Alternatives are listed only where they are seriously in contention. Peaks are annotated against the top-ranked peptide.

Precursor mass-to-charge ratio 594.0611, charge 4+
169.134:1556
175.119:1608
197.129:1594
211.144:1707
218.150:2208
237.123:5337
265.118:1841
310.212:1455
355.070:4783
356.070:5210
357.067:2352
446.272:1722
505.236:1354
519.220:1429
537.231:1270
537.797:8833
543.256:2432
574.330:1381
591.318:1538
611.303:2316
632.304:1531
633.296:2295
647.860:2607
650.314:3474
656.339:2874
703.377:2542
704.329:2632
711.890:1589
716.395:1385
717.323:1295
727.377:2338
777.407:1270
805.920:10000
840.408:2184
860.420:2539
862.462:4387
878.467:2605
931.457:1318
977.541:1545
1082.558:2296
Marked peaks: 716.395 [y7]; 1082.558 [y10]; 591.318 [y11²⁺]; 647.860 [y12²⁺]; 711.890 [y13²⁺]; 777.407 [y14²⁺]; 805.920 [y15²⁺]; 862.462 [y16²⁺]; 265.118 [b2]; 537.231 [b5]; 650.314 [b6]; 703.377 [y13-NH3²⁺]; 519.220 [b5-H2O]; 632.304 [b6-H2O]; 237.123 [a2]
Proposed sequence: TYASNILGMQLVTHQTGPEGKK
Posterior probability: 90%
PTMs: none
Theoretical neutral mass: 2372.2158 Da
Mass error: -0.2 ppm
Share of listed intensity explained: 41%
Bond coverage: 10 of 21
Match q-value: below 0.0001
Protein: Succinate--CoA ligase [ADP-forming] subunit beta (sucC, Q0KE75)
Protein's organism: Cupriavidus necator

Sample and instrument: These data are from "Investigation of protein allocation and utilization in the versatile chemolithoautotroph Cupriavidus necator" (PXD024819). Sample organism: Cupriavidus necator H16. Sample details: strain: H16 (DSM 428); genome: GCA_000009285.2; material: whole cells; setting: chemostat steady state; medium: minimal medium, ammonium limitation (fructose carbon source); dilution rate: 0.20 per hour. Proteins were subjected to digestion with trypsin. Mass spectrometer Q Exactive HF, fragmentation HCD.